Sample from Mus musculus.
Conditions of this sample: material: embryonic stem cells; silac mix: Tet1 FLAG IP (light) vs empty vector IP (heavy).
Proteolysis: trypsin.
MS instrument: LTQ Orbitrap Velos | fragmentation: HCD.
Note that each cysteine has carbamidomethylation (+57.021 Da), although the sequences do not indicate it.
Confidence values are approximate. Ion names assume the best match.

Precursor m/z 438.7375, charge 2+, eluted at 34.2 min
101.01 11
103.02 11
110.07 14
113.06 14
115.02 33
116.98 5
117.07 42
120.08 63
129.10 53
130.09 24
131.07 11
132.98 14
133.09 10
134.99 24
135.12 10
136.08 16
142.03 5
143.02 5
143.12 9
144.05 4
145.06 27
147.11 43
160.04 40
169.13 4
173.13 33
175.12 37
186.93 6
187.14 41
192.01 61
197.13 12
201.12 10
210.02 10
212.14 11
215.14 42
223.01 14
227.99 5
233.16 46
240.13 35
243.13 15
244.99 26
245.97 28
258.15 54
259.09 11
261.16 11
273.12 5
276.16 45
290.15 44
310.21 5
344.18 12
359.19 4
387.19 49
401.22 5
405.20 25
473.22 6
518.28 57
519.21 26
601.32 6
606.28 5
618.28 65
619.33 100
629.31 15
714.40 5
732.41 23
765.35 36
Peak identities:
117.07 a2
129.10 y1-18
130.09 y1-17
145.06 b2
147.11 y1
240.13 b3-18
258.15 b3
276.16 y2
344.18 internal-TLE
359.19 b4
387.19 y3-18
401.22 y7-18^2
405.20 y3
473.22 internal-TLEE
518.28 y4
601.32 b6
619.33 y5
714.40 y6-18
732.41 y6
Match: GSLTLEEK
Probability: 99%
PTMs: none
Elemental formula: C37H65N9O15
Precursor mass error: +0.5 ppm
Explained intensity: 40%
Bond coverage: 6 of 7
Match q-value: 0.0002
Taxon: Mus musculus
Neutral mass: 875.460 Da
Stretches of unproven order: G1-S2